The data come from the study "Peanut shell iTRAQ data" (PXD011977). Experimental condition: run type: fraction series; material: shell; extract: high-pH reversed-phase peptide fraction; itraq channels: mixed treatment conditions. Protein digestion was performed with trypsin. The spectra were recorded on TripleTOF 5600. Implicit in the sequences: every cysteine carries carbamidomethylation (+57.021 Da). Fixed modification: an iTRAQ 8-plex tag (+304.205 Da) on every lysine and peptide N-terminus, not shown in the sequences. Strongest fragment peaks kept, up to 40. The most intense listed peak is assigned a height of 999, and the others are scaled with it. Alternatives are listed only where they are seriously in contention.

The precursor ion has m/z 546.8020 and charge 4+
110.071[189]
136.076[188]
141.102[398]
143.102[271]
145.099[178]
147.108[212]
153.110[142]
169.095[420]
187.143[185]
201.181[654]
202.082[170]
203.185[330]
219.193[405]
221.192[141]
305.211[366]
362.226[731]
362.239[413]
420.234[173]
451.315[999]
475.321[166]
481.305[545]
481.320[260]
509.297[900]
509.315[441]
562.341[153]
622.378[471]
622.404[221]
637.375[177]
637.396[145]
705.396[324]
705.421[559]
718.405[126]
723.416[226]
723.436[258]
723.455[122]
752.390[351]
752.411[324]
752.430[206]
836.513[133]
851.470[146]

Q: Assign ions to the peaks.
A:
451.315	y1 +K
637.375	y3 +GE
752.411	y4 +N[Deamidated]
851.470	y5 +V
362.239	b1 +G
509.297	b2 +F
622.378	b3 +L
723.436	b4 +T
836.513	b5 +I
562.341	y2-H2O
705.421	b4-H2O
481.305	a2
305.211	cleaved tag

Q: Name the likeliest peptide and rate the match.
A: GFLTINSQPAVN[Deamidated]GEK, probability 98%

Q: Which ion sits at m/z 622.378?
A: What appears at m/z 622.378 is b3, namely the first 3 residues (GFL), charge 1+.

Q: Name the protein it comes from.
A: Methylenetetrahydrofolate reductase (Ahy_A01g003736, A0A445ETR1), residues 437 to 451.

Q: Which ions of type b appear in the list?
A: b1, b2, b3, b4 and b5.